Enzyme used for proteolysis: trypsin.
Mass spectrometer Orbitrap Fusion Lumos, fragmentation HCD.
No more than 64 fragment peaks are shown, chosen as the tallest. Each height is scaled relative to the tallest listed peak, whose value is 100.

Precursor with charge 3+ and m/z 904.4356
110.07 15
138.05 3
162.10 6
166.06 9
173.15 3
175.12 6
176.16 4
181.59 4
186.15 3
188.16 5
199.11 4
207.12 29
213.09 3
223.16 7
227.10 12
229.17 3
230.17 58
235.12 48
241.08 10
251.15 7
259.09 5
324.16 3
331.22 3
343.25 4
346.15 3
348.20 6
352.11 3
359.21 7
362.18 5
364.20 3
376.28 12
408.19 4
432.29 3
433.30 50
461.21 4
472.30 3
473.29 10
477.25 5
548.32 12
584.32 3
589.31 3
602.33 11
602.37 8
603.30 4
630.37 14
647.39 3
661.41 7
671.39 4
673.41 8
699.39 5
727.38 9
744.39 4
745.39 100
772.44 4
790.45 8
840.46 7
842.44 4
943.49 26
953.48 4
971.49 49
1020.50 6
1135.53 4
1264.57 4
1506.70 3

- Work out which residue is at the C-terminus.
  Lysine, K.

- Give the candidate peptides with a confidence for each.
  {"[Acetyl]-TEK[TMT6plex]DPEPHLEEDDDELDGK[TMT6plex]": "99%"}

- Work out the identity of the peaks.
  [(110.07, "H immonium"), (199.11, "int PE-CO"), (207.12, "int PH-CO"), (213.09, "int DP"), (223.16, "int HL-CO"), (227.10, "int PE"), (230.17, "cleaved tag"), (235.12, "int PH"), (241.08, "int EE-H2O"), (251.15, "int HL"), (259.09, "int EE"), (324.16, "int PEP"), (348.20, "int PHL"), (364.20, "b4-H2O^2"), (376.28, "y1"), (433.30, "y2"), (461.21, "int PEPH"), (473.29, "int K[TMT6plex]D"), (477.25, "b6-H2O^2"), (548.32, "y3"), (584.32, "int EK[TMT6plex]D-H2O"), (602.33, "int EK[TMT6plex]D"), (602.37, "a3"), (603.30, "b8^2"), (630.37, "b3"), (661.41, "y4"), (699.39, "int EK[TMT6plex]DP"), (727.38, "b4-H2O"), (745.39, "b4"), (772.44, "y5-H2O"), (790.45, "y5"), (842.44, "b5"), (943.49, "a6"), (953.48, "b6-H2O"), (971.49, "b6"), (1020.50, "y7"), (1135.53, "y8"), (1264.57, "y9"), (1506.70, "y11")]